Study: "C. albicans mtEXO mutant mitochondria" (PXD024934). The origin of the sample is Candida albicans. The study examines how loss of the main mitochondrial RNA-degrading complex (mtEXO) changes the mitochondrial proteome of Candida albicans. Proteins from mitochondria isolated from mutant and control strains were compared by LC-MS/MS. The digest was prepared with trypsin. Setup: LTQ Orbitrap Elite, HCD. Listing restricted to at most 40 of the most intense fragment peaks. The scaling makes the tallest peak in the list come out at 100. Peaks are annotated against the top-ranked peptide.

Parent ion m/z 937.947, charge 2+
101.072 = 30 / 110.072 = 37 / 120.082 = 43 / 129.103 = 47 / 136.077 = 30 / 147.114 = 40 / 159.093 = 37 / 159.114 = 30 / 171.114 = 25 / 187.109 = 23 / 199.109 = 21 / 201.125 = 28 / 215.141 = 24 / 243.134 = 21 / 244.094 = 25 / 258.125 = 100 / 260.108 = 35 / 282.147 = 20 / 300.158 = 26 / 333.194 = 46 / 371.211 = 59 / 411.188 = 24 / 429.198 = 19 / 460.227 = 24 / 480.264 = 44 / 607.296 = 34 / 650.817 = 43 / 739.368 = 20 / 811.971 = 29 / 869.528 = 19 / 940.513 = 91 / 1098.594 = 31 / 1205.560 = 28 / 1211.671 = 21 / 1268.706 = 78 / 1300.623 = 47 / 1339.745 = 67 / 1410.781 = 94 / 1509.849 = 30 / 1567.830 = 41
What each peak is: 147.11 y1 | 1205.56 y9 | 129.10 y1-H2O | 1300.62 y10-H2O | 650.82 y10-H2O²⁺ | 101.07 imm Q | 120.08 imm F | 136.08 imm Y
Putative IDs:
1) AEQDLLFFYDDNKEK: 60%